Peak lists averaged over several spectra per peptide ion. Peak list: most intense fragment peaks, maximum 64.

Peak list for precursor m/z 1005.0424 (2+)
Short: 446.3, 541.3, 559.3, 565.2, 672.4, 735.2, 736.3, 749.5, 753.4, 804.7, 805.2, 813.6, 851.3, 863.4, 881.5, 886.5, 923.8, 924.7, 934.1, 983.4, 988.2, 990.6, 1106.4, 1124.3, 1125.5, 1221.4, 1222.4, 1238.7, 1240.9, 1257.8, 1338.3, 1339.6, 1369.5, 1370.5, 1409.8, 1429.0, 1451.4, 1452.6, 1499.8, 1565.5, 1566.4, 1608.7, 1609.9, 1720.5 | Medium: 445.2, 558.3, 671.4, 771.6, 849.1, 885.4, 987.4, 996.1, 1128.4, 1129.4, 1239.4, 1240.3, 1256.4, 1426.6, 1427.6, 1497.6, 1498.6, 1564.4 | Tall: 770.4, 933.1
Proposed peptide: GSPAAQAGLQKDDVIIGVNR
Probability correct: 0.99
Modified residues: none; Monoisotopic mass: 2008.0702 Da; Intensity explained: 81%; Bond coverage: 13 of 19
Fragment matches:
y4 445.2
y4 M+1 446.3
y5 558.3
y5 M+1 559.3
b7-H2O 565.2
y6 671.4
y6 M+1 672.4
b9-H2O 735.2
y14++ 749.5
y7 770.4
y7 M+1 771.6
y15++ 813.6
y16++ 849.1
b10-H2O 863.4
b10 881.5
y8 885.4
y8 M+1 886.5
y18-H2O++ 923.8
y18++ 933.1
y9-NH3 983.4
precursor-H2O++ 996.1
b12-H2O 1106.4
b12 1124.3
b12 M+1 1125.5
y10 1128.4
y10 M+1 1129.4
b13-H2O 1221.4
b13 1239.4
b13 M+1 1240.3
y11 1256.4
b14 1338.3
y12 1369.5
y12 M+1 1370.5
y13 1426.6
y13 M+1 1427.6
b15 1451.4
b15 M+1 1452.6
y14 1497.6
y14 M+1 1498.6
b16 1564.4
b16 M+1 1565.5
y15-NH3 1608.7

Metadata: The sample under study is from Escherichia coli. Frag. method: CID. Low-resolution MS/MS; allow 0.5 m/z on fragment masses.